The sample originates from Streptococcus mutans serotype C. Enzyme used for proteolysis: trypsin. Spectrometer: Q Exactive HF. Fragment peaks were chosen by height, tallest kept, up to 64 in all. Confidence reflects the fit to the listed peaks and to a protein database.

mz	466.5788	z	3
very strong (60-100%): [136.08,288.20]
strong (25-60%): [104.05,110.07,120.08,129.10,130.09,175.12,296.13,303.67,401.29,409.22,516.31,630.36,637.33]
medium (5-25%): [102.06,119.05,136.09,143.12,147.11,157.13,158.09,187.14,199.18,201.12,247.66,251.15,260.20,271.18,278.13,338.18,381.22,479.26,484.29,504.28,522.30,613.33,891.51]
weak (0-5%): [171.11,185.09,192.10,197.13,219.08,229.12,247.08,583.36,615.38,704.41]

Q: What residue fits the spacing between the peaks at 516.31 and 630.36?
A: The two peaks differ by 114.05; this matches asparagine (N), residue mass 114.04.

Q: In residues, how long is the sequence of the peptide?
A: 12 residues.

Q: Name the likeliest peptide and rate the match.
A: ASHLIDMNDIIR (0.99)

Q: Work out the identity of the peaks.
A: {"M immonium": 104.05, "H immonium": 110.07, "y1-NH3": 158.09, "y1": 175.12, "int. ID-CO": 201.12, "int. DM-CO": 219.08, "int. ID": 229.12, "int. DM": 247.08, "int. HL": 251.15, "y2-NH3": 271.18, "b3-H2O": 278.13, "y2": 288.20, "b3": 296.13, "int. SHL": 338.18, "a4": 381.22, "y3": 401.29, "b4": 409.22, "int. HLID": 479.26, "y4": 516.31, "b5": 522.30, "y5-NH3": 613.33, "y5": 630.36, "b6": 637.33}